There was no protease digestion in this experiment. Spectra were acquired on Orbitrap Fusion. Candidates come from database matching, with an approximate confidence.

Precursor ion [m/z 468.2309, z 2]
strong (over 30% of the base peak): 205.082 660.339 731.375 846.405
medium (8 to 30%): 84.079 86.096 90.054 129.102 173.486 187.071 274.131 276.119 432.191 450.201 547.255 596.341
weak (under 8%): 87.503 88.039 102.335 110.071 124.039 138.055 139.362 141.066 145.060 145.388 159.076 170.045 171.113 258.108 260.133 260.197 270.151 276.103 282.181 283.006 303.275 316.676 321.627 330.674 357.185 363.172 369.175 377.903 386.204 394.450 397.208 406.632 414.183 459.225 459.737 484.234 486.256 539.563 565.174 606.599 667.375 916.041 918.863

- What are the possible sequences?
  KM[Oxidation]SSPLADA, 99%

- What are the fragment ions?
  y1 at 90.054 | y2 at 205.082 | y3 at 276.119 | y5 at 486.256 | b3 at 363.172 | b4 at 450.201 | b5 at 547.255 | b5²⁺ at 274.131 | b6 at 660.339 | b6²⁺ at 330.674 | b7 at 731.375 | b8 at 846.405 | y2-H2O at 187.071 | y3-H2O at 258.108 | b4-CH4SO at 386.204 | b4-H2O at 432.191 | b6-CH4SO at 596.341 | b7-CH4SO at 667.375 | b7-H2O²⁺ at 357.185 | parent-H2O²⁺ at 459.225 | internal PLA at 282.181 | internal PLAD at 397.208 | Imm-L/I at 86.096 | Imm-D at 88.039